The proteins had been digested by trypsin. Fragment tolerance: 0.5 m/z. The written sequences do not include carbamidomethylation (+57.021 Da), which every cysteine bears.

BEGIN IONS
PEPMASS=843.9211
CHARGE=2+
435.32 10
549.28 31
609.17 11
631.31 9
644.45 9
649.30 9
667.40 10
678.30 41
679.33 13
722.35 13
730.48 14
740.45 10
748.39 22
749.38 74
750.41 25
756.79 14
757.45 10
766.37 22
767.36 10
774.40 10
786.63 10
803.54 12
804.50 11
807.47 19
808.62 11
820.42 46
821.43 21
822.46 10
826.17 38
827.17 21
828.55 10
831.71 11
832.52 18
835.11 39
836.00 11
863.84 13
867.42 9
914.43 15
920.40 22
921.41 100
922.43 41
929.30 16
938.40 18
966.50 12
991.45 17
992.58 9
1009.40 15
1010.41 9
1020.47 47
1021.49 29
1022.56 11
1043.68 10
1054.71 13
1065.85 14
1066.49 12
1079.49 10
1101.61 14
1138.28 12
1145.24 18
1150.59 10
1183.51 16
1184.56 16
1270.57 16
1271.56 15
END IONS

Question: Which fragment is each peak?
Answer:
ion	m/z
y3 +FLR	435.32
y4 +N	549.28
y5 +E	678.30
y6 +A	749.38
y7 +A	820.42
y8 +T	921.41
y9 +V	1020.47
y10 +Y	1183.51
y11 +S	1270.57
b7	766.37
b8 +T	867.42
b9 +A	938.40
b10 +A	1009.40
b6-H2O	649.30
b9-H2O	920.40
b10-H2O	991.45
p-H2O++	835.11
y5 13C	679.33
y6 13C	750.41
b7 13C	767.36
y7 13C	821.43
y8 13C	922.43
b10-H2O 13C	992.58
b10 13C	1010.41
y9 13C	1021.49
y11 13C	1271.56

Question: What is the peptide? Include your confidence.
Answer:
1. SSELSYVTAAENFLR, 99%

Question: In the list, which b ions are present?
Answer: b7, b8, b9 and b10.

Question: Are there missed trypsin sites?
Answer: It has none.

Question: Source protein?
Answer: Glypican-5 (A0A8W8ILY1), residues 82 to 96; the same sequence is also encoded elsewhere (other genes: 1).

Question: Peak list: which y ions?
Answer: y3, y4, y5, y6, y7, y8, y9, y10 and y11.